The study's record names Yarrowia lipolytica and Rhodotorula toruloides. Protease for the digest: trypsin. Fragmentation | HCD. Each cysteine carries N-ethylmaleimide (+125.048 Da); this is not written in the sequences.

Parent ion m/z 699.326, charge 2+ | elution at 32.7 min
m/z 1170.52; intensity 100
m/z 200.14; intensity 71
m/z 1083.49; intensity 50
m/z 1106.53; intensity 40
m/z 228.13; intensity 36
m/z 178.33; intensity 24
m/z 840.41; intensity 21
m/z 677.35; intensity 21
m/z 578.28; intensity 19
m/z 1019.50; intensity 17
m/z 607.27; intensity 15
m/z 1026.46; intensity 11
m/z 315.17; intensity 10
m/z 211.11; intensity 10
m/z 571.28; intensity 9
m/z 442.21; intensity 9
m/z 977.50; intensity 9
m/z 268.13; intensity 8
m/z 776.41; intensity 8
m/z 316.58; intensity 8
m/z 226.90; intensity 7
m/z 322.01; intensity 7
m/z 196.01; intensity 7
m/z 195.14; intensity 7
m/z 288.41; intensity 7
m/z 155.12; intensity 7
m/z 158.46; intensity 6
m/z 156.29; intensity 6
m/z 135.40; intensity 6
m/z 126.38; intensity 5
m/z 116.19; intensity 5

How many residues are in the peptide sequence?
A total of 13 residues.

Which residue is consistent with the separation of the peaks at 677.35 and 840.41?
With a residue mass of 163.06, tyrosine (Y) matches the gap of 163.06.

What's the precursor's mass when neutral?
M = (m/z − 1.00728) × 2 = 1396.637 Da.

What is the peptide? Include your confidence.
NLSGGEYVQM(+15.99)AGR
Certainty: 0.99

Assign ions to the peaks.
m/z 1170.52: y11
m/z 200.14: a2
m/z 1083.49: y10
m/z 1106.53: y11-CH4SO
m/z 228.13: b2
m/z 840.41: y7
m/z 677.35: y6
m/z 578.28: y5
m/z 1019.50: y10-CH4SO
m/z 1026.46: y9
m/z 315.17: b3
m/z 211.11: b2-NH3
m/z 776.41: y7-CH4SO

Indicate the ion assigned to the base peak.
m/z 1170.52 is y11: the last 11 residues (SGGEYVQMAGR), charge 1+.

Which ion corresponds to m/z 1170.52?
m/z 1170.52: y11, the last 11 residues (SGGEYVQMAGR), charge 1+.